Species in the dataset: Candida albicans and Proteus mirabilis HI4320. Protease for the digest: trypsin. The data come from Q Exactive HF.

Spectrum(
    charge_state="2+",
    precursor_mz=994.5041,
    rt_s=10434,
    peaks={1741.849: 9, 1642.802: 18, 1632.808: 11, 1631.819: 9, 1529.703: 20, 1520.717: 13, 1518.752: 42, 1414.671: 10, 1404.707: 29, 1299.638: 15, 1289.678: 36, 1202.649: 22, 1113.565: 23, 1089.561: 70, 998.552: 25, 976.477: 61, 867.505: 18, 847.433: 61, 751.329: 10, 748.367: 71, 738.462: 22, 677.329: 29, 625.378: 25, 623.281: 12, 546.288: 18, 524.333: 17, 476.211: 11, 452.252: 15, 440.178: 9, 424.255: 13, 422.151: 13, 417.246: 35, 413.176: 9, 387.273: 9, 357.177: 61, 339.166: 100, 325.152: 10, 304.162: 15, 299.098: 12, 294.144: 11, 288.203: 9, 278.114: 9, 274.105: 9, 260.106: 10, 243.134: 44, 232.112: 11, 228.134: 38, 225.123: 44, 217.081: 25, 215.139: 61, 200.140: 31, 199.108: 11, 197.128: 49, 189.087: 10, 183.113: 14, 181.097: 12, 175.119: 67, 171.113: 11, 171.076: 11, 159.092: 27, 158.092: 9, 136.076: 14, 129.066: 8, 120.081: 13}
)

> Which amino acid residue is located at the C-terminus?
Arginine [R].

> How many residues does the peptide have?
17 amino acid residues.

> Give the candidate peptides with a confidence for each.
ELNLNDSLLEVAMELER
Conf.: 99%

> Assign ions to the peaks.
* 158.092 = y1-NH3+
* 171.113 = internal VA
* 175.119 = y1+
* 200.140 = internal LN-CO
* 215.139 = a2+
* 225.123 = b2-H2O+
* 228.134 = internal LN
* 243.134 = b2+
* 304.162 = y2+
* 339.166 = b3-H2O+
* 357.177 = b3+
* 417.246 = y3+
* 452.252 = b4-H2O+
* 546.288 = y4+
* 677.329 = y5+
* 748.367 = y6+
* 847.433 = y7+
* 976.477 = y8+
* 1089.561 = y9+
* 1202.649 = y10+
* 1289.678 = y11+
* 1404.707 = y12+
* 1518.752 = y13+
* 1631.819 = y14+

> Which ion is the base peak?
The ion at m/z 339.166 is b3-H2O+, corresponding to the first 3 residues (ELN), charge 1+ after loss of water.

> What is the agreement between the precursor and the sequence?
Against the calculated m/z of 994.5039, the error is +0.2 ppm.